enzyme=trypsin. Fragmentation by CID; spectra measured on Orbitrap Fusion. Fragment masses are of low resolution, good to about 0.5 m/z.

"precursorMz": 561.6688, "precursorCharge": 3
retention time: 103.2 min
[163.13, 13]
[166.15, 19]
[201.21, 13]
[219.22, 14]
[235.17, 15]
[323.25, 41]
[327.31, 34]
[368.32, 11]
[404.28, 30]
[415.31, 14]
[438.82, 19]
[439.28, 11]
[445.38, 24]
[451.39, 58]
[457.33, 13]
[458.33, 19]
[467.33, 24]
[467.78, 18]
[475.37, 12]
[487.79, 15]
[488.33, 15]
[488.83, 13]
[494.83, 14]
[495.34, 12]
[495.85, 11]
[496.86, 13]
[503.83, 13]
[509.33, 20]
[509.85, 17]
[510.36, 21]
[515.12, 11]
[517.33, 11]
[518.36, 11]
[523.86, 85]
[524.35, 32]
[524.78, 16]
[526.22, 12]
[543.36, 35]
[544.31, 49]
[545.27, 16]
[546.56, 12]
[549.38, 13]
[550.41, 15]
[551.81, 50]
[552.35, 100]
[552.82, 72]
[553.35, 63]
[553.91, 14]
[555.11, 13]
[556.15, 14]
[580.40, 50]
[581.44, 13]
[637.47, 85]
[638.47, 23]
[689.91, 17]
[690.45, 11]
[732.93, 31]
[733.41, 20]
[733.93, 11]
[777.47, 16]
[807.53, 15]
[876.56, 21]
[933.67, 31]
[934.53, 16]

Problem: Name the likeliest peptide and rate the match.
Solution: [iTRAQ8plex]-EVMIVGIGEK[iTRAQ8plex], probability 0.99

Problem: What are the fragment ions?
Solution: 404.28 [y5++], 438.82 [b5++], 451.39 [y1+], 458.33 [b6-H2O++], 467.33 [b6++], 510.36 [y7++], 523.86 [b7++], 543.36 [b8-H2O++], 552.35 [b8++], 580.40 [y2+], 581.44 [y2+ 13C], 637.47 [y3+], 638.47 [y3+ 13C], 777.47 [b4+], 807.53 [y5+], 876.56 [b5+], 933.67 [b6+], 934.53 [b6+ 13C]

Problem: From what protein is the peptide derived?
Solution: ATP synthase F(1) complex subunit gamma, mitochondrial (Atp5f1c, P35435), residues 102 to 111 (shared; other genes: 1).

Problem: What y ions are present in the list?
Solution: y1, y2, y3, y5 and y7.

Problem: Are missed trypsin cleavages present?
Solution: No.

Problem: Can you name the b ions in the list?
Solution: b4, b5, b6, b7 and b8.